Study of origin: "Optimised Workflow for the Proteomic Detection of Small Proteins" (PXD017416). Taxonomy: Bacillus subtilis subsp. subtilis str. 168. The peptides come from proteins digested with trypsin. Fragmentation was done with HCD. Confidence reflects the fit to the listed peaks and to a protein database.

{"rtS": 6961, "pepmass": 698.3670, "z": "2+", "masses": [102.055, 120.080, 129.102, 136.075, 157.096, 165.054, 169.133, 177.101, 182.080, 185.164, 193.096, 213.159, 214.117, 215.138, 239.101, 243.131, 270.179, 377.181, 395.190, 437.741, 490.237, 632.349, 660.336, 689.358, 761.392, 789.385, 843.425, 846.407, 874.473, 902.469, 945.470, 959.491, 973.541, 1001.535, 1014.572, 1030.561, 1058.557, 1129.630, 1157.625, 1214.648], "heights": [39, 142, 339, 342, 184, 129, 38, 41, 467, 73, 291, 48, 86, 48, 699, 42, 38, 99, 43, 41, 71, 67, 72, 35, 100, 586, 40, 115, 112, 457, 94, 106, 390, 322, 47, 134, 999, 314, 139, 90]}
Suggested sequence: GFERGLELVGVGY
How sure: 99%
Elemental formula: C64H98N16O19; Precursor mass error: +0.0 ppm; Intensity explained: 88%; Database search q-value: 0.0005; Protein: Large ribosomal subunit protein uL6 (rplF, P46898); Position in protein: 83-95; Protein's organism: Bacillus subtilis; Neutral mass: 1394.719 Da; Residues whose order the peaks leave open: G1-R4, G5-L6
Fragment ions: {"immonium E": 102.06, "immonium F": 120.08, "int VG-CO": 129.10, "immonium Y": 136.08, "int VG": 157.10, "a2": 177.10, "y1": 182.08, "int LV-CO": 185.16, "int LV": 213.16, "int GVG": 214.12, "int LE-CO": 215.14, "y2": 239.10, "int LE": 243.13, "int LVG": 270.18, "y4-H2O": 377.18, "y4": 395.19, "b4": 490.24, "a6": 632.35, "b6": 660.34, "precursor-H2O^2": 689.36, "a7": 761.39, "b7": 789.39, "a8": 874.47, "b8": 902.47, "a9": 973.54, "b9": 1001.54, "a10": 1030.56, "b10": 1058.56, "a11": 1129.63, "b11": 1157.63, "b12": 1214.65}